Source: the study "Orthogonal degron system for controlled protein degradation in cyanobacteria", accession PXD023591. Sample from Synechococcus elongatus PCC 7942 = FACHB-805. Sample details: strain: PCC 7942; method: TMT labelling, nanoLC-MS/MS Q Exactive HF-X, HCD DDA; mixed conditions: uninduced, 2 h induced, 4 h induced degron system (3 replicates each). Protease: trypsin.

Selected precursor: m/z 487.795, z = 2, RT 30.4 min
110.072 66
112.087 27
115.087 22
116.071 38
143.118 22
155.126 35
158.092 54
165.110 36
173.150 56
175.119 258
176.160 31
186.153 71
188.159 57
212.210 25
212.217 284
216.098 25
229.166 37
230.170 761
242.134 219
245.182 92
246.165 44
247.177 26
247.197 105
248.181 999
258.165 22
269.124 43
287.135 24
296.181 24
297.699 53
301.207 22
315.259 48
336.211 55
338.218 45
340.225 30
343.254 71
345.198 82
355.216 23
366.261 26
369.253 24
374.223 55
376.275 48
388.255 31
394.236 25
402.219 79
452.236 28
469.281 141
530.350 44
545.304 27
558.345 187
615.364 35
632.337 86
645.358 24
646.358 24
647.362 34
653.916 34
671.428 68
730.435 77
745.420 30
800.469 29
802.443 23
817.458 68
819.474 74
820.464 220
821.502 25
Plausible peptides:
- [TMT6plex]-ISGALER: 99%
Modifications: a TMT 6/10/11-plex tag on the N-terminus; Share of listed intensity explained: 31%; Cleavages seen: 5 of 6; Source protein: Acetyl-coenzyme A carboxylase carboxyl transferase subunit beta (accD, Q54776); Organism: Synechococcus elongatus; Measured neutral mass: 973.575 Da
Marked peaks:
intact tag	230.170
y1	175.119
b4	558.345
y6	632.337
b1	343.254
b5	671.428
y1-NH3	158.092
a1	315.259
a4	530.350
b6	800.469
y5	545.304
imm R-NH3	112.087
y2-NH3	287.135